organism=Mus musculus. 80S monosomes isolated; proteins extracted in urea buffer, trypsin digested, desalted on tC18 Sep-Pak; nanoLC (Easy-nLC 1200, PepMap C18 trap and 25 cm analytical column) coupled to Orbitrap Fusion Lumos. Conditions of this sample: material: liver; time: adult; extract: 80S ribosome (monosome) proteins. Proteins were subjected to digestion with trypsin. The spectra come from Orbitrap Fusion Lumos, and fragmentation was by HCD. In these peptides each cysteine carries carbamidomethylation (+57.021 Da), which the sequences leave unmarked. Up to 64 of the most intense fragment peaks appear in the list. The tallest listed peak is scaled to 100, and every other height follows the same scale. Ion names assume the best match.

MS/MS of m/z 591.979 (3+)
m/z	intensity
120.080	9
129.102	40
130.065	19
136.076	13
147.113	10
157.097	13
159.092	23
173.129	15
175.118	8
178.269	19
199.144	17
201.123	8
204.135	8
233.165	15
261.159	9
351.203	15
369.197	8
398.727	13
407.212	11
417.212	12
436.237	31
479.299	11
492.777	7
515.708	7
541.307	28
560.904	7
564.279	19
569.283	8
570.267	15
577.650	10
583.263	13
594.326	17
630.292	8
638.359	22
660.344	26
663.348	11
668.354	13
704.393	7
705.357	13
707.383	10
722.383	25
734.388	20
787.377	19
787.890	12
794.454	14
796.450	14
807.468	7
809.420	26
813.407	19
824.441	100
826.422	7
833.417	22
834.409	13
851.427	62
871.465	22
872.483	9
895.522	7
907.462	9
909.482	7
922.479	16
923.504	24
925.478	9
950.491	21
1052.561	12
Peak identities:
147.113,y1+
204.135,y2+
351.203,y3+
479.299,y4+
594.326,y5+
722.383,y6+
851.427,y7+
950.491,y8+
809.420,y13++
157.097,b1+
541.307,b4+
638.359,b5+
824.441,b6+
923.504,b7+
1052.561,b8+
705.357,y6-NH3+
833.417,y7-H2O+
834.409,y7-NH3+
417.212,y7-H2O++
129.102,a1+
796.450,a6+
569.283,internal REPW
120.080,immonium F
159.092,immonium W
Match: [Carbamyl]-IVREPWVEQDKFGK
Estimated probability: 0.85
Chemical formula: C81H124N22O23 | Theoretical neutral mass: 1772.9210 Da | Matched intensity: 52% | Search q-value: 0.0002 | Protein match: 4-hydroxyphenylpyruvate dioxygenase (Hpd, P49429) | Species: Mus musculus | Order taken from the database: V2-E4